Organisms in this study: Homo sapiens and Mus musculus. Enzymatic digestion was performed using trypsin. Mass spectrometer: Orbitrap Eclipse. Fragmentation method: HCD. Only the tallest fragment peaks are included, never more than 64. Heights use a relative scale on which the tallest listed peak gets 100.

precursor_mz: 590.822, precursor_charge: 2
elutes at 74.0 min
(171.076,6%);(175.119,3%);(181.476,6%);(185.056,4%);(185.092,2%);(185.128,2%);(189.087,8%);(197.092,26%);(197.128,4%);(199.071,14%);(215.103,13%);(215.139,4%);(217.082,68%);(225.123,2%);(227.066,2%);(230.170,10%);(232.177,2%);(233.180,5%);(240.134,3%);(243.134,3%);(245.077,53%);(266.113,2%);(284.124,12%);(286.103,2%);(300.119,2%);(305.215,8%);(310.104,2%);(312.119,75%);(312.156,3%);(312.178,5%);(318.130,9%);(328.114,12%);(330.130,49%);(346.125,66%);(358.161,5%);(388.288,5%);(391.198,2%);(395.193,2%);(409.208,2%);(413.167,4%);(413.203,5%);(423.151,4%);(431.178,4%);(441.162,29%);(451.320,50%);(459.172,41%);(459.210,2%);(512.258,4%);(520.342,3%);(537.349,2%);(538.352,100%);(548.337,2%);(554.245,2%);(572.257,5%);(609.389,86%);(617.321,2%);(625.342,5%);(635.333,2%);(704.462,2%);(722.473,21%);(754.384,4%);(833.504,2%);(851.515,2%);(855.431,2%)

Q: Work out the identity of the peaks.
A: 451.32 (y_1), 538.35 (y_2), 609.39 (y_3), 722.47 (y_4), 851.52 (y_5), 215.10 (b_2), 330.13 (b_3), 459.17 (b_4), 572.26 (b_5), 520.34 (y_2-18), 704.46 (y_4-18), 833.50 (y_5-18), 197.09 (b_2-18), 312.12 (b_3-18), 441.16 (b_4-18), 554.25 (b_5-18), 431.18 (a_4), 185.13 (internal-LA), 189.09 (internal-TD-28), 199.07 (internal-TD-18), 215.14 (internal-EL-28), 217.08 (internal-TD), 225.12 (internal-EL-18), 227.07 (internal-DE-18), 243.13 (internal-EL), 245.08 (internal-DE), 328.11 (internal-TDE-18), 346.13 (internal-TDE), 358.16 (internal-DEL), 459.21 (internal-TDEL), 305.22 (whole tag)

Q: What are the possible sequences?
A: [Acetyl]-ATDELASK[TMTpro]
Chance of being right: 99%

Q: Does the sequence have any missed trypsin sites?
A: No missed cleavages.

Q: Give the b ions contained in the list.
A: b2, b3, b4 and b5.

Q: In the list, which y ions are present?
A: y1, y2, y3, y4 and y5.

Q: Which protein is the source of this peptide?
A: EF-hand domain-containing protein D2 (Efhd2, Q9D8Y0, Mus musculus), residues 2 to 9.